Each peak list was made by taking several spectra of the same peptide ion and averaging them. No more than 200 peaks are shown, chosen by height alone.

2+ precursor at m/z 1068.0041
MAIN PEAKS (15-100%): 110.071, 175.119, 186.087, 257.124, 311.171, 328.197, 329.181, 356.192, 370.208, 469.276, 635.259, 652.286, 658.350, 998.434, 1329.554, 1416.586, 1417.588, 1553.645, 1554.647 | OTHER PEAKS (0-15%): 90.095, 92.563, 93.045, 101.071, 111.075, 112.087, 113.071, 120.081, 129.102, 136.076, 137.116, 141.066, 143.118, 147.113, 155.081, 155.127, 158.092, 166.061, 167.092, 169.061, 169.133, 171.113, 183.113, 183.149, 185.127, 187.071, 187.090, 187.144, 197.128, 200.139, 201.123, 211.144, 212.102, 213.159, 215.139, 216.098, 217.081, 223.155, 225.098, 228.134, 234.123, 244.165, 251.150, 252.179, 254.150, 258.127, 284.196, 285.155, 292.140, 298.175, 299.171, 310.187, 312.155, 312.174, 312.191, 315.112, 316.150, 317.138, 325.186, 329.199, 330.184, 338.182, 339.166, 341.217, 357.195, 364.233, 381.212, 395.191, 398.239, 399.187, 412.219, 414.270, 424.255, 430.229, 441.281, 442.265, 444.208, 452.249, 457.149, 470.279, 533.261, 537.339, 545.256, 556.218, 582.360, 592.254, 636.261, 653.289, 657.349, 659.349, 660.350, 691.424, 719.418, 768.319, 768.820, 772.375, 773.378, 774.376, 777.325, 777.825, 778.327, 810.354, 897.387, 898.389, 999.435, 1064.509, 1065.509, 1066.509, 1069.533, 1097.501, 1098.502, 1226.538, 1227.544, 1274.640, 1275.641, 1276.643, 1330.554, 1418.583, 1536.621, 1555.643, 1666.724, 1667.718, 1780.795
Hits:
1. ANAVLLHSCEVTSGTPGC[Carbamidomethyl]YR (0.99)
Mods: carbamidomethylation on C18
Chemical formula: C89H143N27O30S2
Calculated mass: 2133.9936 Da
Intensity explained: 62%
Order not shown by the fragments: A1-N2, G14-T15, P16-C18
Ion assignments:
m/z 110.071: H immonium
m/z 111.075: H immonium isotope
m/z 112.087: R-NH3 immonium
m/z 136.076: Y immonium
m/z 143.118: internal-AV-CO
m/z 155.081: internal-PG
m/z 158.092: a(2)
m/z 169.061: b(2)-NH3
m/z 171.113: internal-AV
m/z 175.119: y(1)
m/z 183.113: internal-VT-H2O
m/z 186.087: b(2)
m/z 187.090: b(2) isotope
m/z 201.123: internal-VT
m/z 213.159: internal-VL
m/z 223.155: internal-LH-CO
m/z 225.098: internal-HS
m/z 251.150: internal-LH
m/z 257.124: b(3)
m/z 258.127: b(3) isotope
m/z 284.196: internal-AVL
m/z 285.155: internal-NAV
m/z 315.112: internal-PGC[Carbamidomethyl]
m/z 328.197: a(4)
m/z 329.199: a(4) isotope
m/z 338.182: y(2)
m/z 339.166: b(4)-NH3
m/z 356.192: b(4)
m/z 357.195: b(4) isotope
m/z 364.233: internal-LLH
m/z 398.239: internal-NAVL
m/z 441.281: a(5)
m/z 452.249: b(5)-NH3
m/z 457.149: internal-HSCE
m/z 469.276: b(5)
m/z 470.279: b(5) isotope
m/z 582.360: b(6)
m/z 635.259: y(5)-NH3
m/z 636.261: y(5)-NH3 isotope
m/z 652.286: y(5)
m/z 653.289: y(5) isotope
m/z 691.424: a(7)
m/z 719.418: b(7)
m/z 768.319: y(14)-H2O++
m/z 768.820: y(14)-H2O++ isotope
m/z 777.325: y(14)++
m/z 777.825: y(14)++ isotope
m/z 778.327: y(14)++ 2nd isotope
m/z 810.354: y(7)
m/z 897.387: y(8)
m/z 898.389: y(8) isotope
m/z 998.434: y(9)
m/z 999.435: y(9) isotope
m/z 1097.501: y(10)
m/z 1098.502: y(10) isotope
m/z 1226.538: y(11)
m/z 1227.544: y(11) isotope
m/z 1329.554: y(12)
m/z 1330.554: y(12) isotope
m/z 1416.586: y(13)
m/z 1417.588: y(13) isotope
m/z 1418.583: y(13) 2nd isotope
m/z 1536.621: y(14)-NH3
m/z 1553.645: y(14)
m/z 1554.647: y(14) isotope
m/z 1555.643: y(14) 2nd isotope
m/z 1666.724: y(15)
m/z 1667.718: y(15) isotope
m/z 1780.795: b(18)-NH3

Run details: The sample is from Escherichia coli. Ion dissociation was performed by HCD.